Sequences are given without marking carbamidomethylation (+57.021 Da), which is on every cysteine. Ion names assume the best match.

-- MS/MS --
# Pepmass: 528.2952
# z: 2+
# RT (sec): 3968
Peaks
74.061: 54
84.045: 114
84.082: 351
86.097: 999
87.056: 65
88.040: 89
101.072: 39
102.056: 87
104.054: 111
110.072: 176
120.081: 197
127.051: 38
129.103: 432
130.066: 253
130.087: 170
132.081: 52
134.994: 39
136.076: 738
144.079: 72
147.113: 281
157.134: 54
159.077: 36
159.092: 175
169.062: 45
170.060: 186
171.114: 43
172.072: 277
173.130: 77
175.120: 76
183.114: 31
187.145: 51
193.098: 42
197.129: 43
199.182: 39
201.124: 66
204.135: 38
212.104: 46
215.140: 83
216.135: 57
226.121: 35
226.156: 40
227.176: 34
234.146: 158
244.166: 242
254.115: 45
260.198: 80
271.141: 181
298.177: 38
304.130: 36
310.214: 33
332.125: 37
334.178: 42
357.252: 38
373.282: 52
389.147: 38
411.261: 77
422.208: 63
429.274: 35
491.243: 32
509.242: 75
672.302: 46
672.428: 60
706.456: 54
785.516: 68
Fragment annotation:
- 84.045: immonium E-H2O
- 84.082: immonium K-NH3
- 86.097: immonium L/I
- 102.056: a1
- 129.103: y1-H2O
- 130.087: y1-NH3
- 136.076: immonium Y
- 147.113: y1
- 159.077: a2
- 169.062: b2-H2O
- 260.198: y2
- 332.125: b3-H2O
- 334.178: int(GYI)
- 373.282: y3
- 389.147: b4-H2O
- 706.456: y6
ID: EGYGYILLK (fairly confident)
Modified residues: none | Precursor error: +5.6 ppm | Explained intensity: 48% | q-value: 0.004 | Residues whose order the peaks leave open: E1-Y3, G4-I6
Likely also present: NGVLTITLPK [z=2] - b2 172.072, y2 244.166, b3 271.141, y3 357.252, y6 672.428, y7 785.516

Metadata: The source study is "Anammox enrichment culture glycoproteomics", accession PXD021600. The study covers Candidatus Kuenenia stuttgartensis and Candidatus Brocadia sapporoensis. Sample conditions: material: enrichment culture biomass. Enzyme: trypsin. Spectra were acquired by HCD fragmentation; the instrument was Q Exactive.